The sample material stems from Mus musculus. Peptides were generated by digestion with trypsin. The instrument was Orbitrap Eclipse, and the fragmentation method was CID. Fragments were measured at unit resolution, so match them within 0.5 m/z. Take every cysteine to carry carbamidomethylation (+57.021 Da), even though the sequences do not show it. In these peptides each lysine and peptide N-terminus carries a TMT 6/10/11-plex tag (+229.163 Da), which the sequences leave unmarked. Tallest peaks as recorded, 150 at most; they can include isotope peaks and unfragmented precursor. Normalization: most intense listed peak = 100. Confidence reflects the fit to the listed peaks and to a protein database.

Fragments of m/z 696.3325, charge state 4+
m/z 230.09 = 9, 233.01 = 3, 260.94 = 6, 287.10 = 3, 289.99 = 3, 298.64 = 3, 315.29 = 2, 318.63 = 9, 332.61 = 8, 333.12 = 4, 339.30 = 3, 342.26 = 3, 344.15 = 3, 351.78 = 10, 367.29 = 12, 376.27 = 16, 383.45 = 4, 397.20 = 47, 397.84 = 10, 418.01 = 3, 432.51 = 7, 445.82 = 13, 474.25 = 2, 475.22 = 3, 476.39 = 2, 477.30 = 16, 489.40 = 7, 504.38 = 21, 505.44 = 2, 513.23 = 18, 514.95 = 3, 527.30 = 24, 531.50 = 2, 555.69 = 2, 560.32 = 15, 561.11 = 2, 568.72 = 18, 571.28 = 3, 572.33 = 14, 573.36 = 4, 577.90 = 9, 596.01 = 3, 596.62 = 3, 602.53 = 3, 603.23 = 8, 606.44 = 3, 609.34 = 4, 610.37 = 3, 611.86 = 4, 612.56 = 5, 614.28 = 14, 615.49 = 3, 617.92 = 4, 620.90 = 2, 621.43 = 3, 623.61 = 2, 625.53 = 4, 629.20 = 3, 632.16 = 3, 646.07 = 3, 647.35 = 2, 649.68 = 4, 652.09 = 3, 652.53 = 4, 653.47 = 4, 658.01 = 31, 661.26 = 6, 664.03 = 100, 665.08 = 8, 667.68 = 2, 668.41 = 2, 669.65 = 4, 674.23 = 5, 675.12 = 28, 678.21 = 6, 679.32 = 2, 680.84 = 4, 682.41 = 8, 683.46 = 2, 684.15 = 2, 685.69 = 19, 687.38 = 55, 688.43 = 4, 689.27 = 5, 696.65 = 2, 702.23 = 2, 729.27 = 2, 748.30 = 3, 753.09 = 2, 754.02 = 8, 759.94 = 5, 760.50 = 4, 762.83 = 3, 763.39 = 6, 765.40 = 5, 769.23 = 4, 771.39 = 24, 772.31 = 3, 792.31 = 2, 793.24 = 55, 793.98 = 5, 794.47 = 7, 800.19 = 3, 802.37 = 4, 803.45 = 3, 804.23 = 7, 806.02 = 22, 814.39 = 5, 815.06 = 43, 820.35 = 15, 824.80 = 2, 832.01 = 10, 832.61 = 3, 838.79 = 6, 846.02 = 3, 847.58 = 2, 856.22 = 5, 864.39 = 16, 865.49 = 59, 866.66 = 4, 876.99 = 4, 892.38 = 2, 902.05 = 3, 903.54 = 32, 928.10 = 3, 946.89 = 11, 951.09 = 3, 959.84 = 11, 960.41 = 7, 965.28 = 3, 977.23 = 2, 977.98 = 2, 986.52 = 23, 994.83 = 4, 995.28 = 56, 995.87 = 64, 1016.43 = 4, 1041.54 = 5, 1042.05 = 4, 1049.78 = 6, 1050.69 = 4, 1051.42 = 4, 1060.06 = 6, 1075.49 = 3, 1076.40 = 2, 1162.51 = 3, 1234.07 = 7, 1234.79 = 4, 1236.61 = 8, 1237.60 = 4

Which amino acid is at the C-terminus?
K = lysine.

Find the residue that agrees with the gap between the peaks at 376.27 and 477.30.
gap=101.03; residue=threonine (T); residue mass=101.05

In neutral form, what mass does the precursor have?
Neutral mass: 2781.301 Da; formula: (m/z − 1.00728) × 4.

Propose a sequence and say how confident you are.
1) HHCEPYTSFCQEIYSHTK | 99%

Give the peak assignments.
664.03  y14+++ or b3
995.87  y14++
865.49  y12++
793.24  b4
397.20  b4++
815.06  y11++
903.54  b12++
527.30  b6++
771.39  y10++
986.52  y14-H2O++
806.02  y11-H2O++ or y17+++
504.38  b2
685.69  b9-H2O++
864.39  y5
376.27  y1
477.30  y2
614.28  y3
445.82  b5++
367.29  b1
946.89  y13++
959.84  b13++
577.90  b7++
505.44  b2 M+1

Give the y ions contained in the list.
y1, y2, y3, y5, y10, y11, y12, y13 and y14.

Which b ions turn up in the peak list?
b1, b2, b4, b5, b6, b7, b12 and b13.